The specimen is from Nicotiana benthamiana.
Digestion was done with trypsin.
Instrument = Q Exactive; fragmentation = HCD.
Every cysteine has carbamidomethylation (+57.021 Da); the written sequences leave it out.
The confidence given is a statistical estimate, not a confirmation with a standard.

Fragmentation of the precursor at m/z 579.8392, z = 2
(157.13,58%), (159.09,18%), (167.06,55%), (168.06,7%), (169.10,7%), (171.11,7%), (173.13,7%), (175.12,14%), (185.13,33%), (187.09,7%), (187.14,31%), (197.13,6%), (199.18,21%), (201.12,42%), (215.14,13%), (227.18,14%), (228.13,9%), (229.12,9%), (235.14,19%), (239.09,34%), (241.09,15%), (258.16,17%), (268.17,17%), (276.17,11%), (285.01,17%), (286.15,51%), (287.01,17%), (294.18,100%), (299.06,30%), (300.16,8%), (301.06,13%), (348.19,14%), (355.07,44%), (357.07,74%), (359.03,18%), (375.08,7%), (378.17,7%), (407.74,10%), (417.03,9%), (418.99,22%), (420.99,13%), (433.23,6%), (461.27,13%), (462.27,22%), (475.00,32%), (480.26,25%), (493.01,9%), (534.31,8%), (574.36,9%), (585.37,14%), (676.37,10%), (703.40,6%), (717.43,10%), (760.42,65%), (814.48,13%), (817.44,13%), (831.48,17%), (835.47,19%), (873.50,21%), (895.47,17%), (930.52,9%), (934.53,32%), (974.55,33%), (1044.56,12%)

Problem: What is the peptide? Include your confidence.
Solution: AITLGEILNSK - secure

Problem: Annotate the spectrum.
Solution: {"y7": 760.42, "a2": 157.13, "y9": 974.55, "b2": 185.13, "y8": 873.50, "b3-H2O": 268.17, "y3": 348.19, "y4": 461.27, "y5": 574.36, "internal-LGE": 300.16, "y6": 703.40}

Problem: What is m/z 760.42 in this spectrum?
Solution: Peak m/z 760.42 -> y7: the last 7 residues (GEILNSK), charge 1+.